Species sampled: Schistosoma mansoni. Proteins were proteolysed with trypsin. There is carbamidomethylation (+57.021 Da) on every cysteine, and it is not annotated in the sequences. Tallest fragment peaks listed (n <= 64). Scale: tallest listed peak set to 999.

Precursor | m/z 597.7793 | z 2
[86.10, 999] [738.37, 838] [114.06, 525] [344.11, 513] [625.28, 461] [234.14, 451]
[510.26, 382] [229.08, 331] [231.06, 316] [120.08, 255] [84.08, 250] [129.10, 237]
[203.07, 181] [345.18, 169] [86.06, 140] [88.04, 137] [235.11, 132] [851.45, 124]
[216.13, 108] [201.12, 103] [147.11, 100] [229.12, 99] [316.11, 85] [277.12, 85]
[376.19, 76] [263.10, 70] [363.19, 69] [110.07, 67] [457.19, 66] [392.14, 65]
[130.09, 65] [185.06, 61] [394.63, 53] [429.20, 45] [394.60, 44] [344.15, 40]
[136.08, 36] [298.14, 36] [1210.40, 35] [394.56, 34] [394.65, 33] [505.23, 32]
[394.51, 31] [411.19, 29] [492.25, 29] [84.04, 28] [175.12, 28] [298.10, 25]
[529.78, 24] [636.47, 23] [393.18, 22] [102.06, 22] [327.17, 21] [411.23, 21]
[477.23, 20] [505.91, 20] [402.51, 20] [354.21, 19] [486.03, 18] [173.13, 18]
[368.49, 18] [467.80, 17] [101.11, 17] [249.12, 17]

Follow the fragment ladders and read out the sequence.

Converting the precursor at m/z 597.7793 (2+) to neutral mass gives 1193.544 Da.

Stepping through the y ions from the C-terminus, beginning from water plus a proton (19.018):
y1 147.11: +128.09 = K
y2 234.14: +87.03 = S
y3 363.19: +129.05 = E
y4 510.26: +147.07 = F
y5 625.28: +115.02 = D
y6 738.37: +113.09 = L/I
y7 851.45: +113.08 = L/I
Gap from the last y ion to MH+: 343.10 = a gap (residues unknown)

b ions read from the N-terminal end; the starting point is a proton (1.007):
b1 114.06: +113.05 = A with the terminal +42.01
b2 229.08: +115.02 = D
b3 344.11: +115.03 = D
b4 457.19: +113.08 = L/I

The peptide comes out as (ac)-ADDILDFESK, calculated mass 1193.545 Da. These steps cannot tell L from I.

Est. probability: 99%
Peak identities: 147.11 (y1); 234.14 (y2); 363.19 (y3); 510.26 (y4); 625.28 (y5); 738.37 (y6); 851.45 (y7); 114.06 (b1); 229.08 (b2); 344.11 (b3); 457.19 (b4); 129.10 (y1-H2O); 130.09 (y1-NH3); 216.13 (y2-H2O); 345.18 (y3-H2O); 492.25 (y4-H2O); 86.06 (a1); 316.11 (a3); 429.20 (a4); 201.12 (internal DI-CO); 203.07 (internal DD-CO); 229.12 (internal DI); 231.06 (internal DD); 235.11 (internal DF-CO); 249.12 (internal FE-CO); 263.10 (internal DF); 277.12 (internal FE); 344.15 (internal DDI); 376.19 (internal LDF); 392.14 (internal DFE); 505.23 (internal LDFE); 84.04 (immonium E-H2O); 84.08 (immonium K-NH3); 86.10 (immonium L/I); 88.04 (immonium D); 101.11 (immonium K); 102.06 (immonium E); 120.08 (immonium F)